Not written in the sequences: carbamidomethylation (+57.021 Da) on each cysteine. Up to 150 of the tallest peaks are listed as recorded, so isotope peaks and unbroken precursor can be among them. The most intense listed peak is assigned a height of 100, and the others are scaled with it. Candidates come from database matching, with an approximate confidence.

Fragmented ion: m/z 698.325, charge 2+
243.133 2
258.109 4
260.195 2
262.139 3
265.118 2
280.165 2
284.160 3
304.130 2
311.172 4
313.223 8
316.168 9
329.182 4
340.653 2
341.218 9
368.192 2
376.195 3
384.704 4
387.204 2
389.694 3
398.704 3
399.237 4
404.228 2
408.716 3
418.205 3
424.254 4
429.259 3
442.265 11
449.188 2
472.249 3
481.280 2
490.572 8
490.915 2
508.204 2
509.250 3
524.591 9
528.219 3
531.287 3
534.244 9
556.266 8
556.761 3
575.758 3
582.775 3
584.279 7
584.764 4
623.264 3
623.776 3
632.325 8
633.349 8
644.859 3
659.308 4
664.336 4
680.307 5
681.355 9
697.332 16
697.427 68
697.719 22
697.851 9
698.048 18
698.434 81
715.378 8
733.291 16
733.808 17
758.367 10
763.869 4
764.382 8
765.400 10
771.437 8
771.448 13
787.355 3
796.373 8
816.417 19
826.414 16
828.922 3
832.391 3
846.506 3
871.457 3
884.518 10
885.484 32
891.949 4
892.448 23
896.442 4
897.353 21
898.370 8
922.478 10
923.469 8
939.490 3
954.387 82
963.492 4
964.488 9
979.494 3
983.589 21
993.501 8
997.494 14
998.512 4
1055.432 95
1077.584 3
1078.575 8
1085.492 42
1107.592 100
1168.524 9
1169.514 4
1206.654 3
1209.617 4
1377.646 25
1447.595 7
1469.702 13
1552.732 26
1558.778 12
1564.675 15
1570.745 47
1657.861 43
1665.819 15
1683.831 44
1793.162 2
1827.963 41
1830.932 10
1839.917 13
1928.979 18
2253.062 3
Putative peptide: GGLLTGPYEDMDK
Match probability: 99%
Mods: none; Matched intensity: 18%; Backbone bonds with an ion: 6 of 12; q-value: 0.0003; Protein: Dimethylglycine dehydrogenase, mitochondrial (NEMVEDRAFT_v1g243380, A7S7H8); Residues: 308-320
Fragment assignments:
1055.432	y9+
954.387	y8+
897.353	y7+
442.265	b5+
1168.524	y10+
341.218	b4+
313.223	a4+
424.254	b5-H2O+
584.764	y10++
575.758	y10-H2O++
528.219	y9++
262.139	y2+
508.204	y4+
481.280	b6-H2O+
449.188	y7++

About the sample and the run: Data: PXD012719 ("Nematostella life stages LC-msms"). Origin (species): Nematostella vectensis. Digest: trypsin. Run on Q Exactive. Processing: isotope clusters collapsed and converted to charge 1; other peaks left as measured.